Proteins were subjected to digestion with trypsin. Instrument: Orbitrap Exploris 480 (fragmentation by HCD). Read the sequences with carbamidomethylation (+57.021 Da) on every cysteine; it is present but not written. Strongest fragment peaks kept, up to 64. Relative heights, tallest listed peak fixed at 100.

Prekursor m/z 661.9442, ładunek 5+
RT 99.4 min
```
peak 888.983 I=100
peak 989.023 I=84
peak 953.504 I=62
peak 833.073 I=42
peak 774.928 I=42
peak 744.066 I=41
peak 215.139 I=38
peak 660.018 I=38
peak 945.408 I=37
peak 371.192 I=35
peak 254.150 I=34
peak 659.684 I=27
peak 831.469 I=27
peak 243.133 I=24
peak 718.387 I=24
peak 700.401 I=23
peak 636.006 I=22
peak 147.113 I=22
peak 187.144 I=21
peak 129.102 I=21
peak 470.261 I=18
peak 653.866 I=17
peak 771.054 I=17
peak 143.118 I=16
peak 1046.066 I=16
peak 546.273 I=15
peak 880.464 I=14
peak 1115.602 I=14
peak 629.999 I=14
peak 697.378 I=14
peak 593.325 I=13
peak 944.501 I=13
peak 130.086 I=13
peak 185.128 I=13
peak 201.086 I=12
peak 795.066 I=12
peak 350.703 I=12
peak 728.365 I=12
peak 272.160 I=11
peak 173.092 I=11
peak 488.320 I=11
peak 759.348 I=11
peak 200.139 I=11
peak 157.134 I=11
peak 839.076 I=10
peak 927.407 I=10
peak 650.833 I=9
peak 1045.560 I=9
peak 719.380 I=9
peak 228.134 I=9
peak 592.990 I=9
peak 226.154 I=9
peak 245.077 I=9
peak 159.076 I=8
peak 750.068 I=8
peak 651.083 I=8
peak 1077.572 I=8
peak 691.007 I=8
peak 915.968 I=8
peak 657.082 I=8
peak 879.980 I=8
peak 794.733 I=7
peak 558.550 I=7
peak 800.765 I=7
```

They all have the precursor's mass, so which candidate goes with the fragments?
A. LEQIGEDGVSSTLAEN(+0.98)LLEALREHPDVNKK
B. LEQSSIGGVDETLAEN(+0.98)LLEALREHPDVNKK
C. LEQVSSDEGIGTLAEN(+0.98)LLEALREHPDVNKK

C = LEQVSSDEGIGTLAEN(+0.98)LLEALREHPDVNKK. How many b and y ions match? 18 for A, 18 for B and 22 for C.

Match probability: 99%
Marked peaks: 129.102 = y1-18; 130.086 = y1-17; 147.113 = y1; 157.134 = int LA-28; 159.076 = int GT; 173.092 = int AE-28; 185.128 = int LA; 200.139 = int QV-28; 201.086 = int AE; 215.139 = a2; 228.134 = int QV; 243.133 = b2; 245.077 = int DE; 254.150 = int IGT-18; 272.160 = int IGT; 350.703 = y6^2+; 371.192 = b3; 470.261 = b4; 488.320 = y4; 592.990 = y15^3+; 593.325 = y15^3+ isotope; 636.006 = y16^3+; 653.866 = y11^2+; 659.684 = y17^3+; 660.018 = y17^3+ isotope; 697.378 = y18^3+; 700.401 = y6; 718.387 = y12^2+; 750.068 = y20^3+; 759.348 = b7; 774.928 = y13^2+; 831.469 = y14^2+; 879.980 = y15-18^2+; 880.464 = y15-17^2+; 888.983 = y15^2+; 927.407 = b9-18; 944.501 = y16-18^2+; 945.408 = b9; 953.504 = y16^2+; 989.023 = y17^2+; 1045.560 = y18^2+; 1046.066 = y18^2+ isotope; 1115.602 = y20-18^2+